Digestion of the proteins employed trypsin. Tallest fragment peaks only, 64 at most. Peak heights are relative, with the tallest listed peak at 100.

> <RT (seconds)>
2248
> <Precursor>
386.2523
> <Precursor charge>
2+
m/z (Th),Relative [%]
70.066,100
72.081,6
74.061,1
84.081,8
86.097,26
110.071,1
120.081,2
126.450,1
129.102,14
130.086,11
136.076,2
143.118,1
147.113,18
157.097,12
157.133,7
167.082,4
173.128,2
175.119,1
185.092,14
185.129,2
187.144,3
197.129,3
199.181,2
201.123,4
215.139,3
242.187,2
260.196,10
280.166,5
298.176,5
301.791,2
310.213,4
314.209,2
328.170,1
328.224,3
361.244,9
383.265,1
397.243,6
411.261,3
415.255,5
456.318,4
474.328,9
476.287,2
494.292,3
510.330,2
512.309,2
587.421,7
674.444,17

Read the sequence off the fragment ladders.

Precursor: m/z 386.2523; charge: 2+; neutral mass: 770.490 Da.

The y series is read from the C-terminus and starts from water plus a proton (19.018):
y1 147.113: +128.095 = K
y2 260.196: +113.083 = L/I
y3 361.244: +101.048 = T
y4 474.328: +113.084 = L/I
y6 674.444: +200.116 = perhaps L/I + S, or T + V (order unknown)
How far from the last y ion to MH+? 97.05 = P

With a proton (1.007) as the starting point, the b ladder from the N-terminus reads:
b2 185.092: +184.085 = perhaps P + S (order unknown)
b3 298.176: +113.084 = L/I
b4 411.261: +113.085 = L/I
b5 512.309: +101.048 = T
Difference between MH+ less water and the last b ion: 241.18 = perhaps K + L/I (order unknown)

b 185.092 plus y 674.444 differs from the neutral mass plus two protons by 87.03 = S

The spectrum matches PSILTLK, whose calculated mass is 770.490 Da. The steps do not tell L from I, so the letters chosen there are not shown by the ladders.

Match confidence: confident
Fragment ions: 70.066: imm. P, 74.061: imm. T, 84.081: imm. K-NH3, 86.097: imm. L/I, 129.102: y(1)-H2O, 130.086: y(1)-NH3, 147.113: y(1), 157.097: a(2), 167.082: b(2)-H2O, 173.128: int SI-CO, 185.092: b(2), 187.144: int LT-CO, 197.129: int LT-H2O, 201.123: int SI, 215.139: int LT, 242.187: y(2)-H2O, 260.196: y(2), 280.166: b(3)-H2O, 298.176: b(3), 310.213: int ILT-H2O, 314.209: int SIL, 328.224: int ILT, 361.244: y(3), 383.265: a(4), 411.261: b(4), 415.255: int SILT, 456.318: y(4)-H2O, 474.328: y(4), 494.292: b(5)-H2O, 512.309: b(5), 674.444: y(6)